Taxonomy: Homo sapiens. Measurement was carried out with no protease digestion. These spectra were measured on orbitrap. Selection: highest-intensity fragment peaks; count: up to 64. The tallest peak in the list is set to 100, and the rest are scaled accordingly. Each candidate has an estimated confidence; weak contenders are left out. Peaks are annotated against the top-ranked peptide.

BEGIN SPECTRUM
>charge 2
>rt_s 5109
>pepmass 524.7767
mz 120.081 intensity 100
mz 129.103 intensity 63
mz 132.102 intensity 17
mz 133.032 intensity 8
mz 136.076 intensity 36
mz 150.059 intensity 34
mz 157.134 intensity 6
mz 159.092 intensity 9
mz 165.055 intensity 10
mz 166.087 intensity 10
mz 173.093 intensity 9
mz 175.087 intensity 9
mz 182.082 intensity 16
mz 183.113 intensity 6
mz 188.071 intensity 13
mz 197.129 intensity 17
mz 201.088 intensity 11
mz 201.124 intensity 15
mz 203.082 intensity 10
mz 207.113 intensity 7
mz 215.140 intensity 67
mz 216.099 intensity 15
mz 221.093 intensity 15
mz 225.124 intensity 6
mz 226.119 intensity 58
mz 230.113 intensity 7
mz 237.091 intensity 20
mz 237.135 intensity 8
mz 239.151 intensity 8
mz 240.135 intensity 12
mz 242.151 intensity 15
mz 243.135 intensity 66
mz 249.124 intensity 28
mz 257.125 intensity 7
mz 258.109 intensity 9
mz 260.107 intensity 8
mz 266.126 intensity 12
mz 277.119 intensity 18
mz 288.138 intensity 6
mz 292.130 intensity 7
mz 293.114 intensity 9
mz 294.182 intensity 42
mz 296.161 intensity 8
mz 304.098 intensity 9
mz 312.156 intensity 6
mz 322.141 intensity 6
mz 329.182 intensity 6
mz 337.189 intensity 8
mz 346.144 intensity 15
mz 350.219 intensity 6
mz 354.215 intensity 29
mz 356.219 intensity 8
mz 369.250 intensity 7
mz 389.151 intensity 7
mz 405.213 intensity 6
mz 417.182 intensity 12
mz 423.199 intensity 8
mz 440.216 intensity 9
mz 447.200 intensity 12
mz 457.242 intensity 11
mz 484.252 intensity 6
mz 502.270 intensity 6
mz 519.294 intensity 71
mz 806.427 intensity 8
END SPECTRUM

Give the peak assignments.
120.08 = immonium F, 166.09 = y1, 215.14 = a2, 225.12 = b2-H2O, 243.14 = b2, 288.14 = CAI internal, 294.18 = y2, 304.10 = ECA internal, 346.14 = b3, 354.22 = PQK internal, 405.21 = y3-NH3, 417.18 = b4, 502.27 = y4-NH3, 519.29 = y4, 806.43 = y7

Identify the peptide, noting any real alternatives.
LECAIPQKF
Posterior probability: 99%

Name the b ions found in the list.
b2, b3 and b4.

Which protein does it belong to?
Vigilin (HDLBP, Q00341), residues 876 to 884.

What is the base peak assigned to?
For m/z 120.081, the assignment is immonium F: the immonium ion of phenylalanine.